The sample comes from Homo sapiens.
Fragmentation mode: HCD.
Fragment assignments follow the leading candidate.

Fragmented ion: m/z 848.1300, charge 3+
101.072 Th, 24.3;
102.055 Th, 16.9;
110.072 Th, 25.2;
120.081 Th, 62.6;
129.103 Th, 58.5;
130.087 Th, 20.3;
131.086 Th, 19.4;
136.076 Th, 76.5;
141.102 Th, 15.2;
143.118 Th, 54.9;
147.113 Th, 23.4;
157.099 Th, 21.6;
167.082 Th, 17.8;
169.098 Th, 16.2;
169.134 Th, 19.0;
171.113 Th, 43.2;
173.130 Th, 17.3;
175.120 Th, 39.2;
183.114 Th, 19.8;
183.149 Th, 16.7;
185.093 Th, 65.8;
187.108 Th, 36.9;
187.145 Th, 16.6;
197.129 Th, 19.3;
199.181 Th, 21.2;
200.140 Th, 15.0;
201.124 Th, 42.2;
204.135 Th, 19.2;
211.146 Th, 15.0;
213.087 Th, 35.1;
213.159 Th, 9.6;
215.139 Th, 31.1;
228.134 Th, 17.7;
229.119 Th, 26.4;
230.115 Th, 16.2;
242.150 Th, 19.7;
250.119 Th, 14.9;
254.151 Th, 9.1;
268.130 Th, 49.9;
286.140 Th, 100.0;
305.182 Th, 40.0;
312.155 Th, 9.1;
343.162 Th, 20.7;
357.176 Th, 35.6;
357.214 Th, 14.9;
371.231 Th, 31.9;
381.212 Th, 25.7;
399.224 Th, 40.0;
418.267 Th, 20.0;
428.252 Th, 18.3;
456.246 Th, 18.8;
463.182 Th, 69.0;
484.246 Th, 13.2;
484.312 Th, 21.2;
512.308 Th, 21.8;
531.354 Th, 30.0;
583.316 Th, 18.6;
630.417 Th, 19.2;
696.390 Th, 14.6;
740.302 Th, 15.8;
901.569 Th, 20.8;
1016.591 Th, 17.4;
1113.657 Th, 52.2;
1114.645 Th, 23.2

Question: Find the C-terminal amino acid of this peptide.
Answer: K, that is, lysine.

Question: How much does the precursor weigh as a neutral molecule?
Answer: It is 2541.368 Da, since (m/z − 1.00728) × 3 gives that value.

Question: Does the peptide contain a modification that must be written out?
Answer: Modifications to report: none.

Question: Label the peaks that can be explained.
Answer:
- y1-H2O, 129.103
- y1-NH3, 130.087
- Y immonium, 136.076
- a2, 143.118
- y1, 147.113
- b2, 171.113
- y2-NH3, 187.108
- y4-NH3^2+, 201.124
- y2, 204.135
- b3-H2O, 268.130
- b3, 286.140
- y3, 305.182
- int APST, 357.176
- int TGLV, 371.231
- int LDVA, 399.224
- y4, 418.267
- a5, 428.252
- b5, 456.246
- int PSYD, 463.182
- int PSTLL, 512.308
- y5, 531.354
- y6, 630.417
- y9, 901.569
- y10, 1016.591
- y11, 1113.657

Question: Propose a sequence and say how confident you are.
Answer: GLDVAPSTLLPSYDPDTGLVLLTGK
Reliability: 98%

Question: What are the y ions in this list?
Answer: y1, y2, y3, y4, y5, y6, y9, y10 and y11.

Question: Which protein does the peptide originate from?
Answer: Coronin-7 (CORO7, P57737), residues 726 to 750.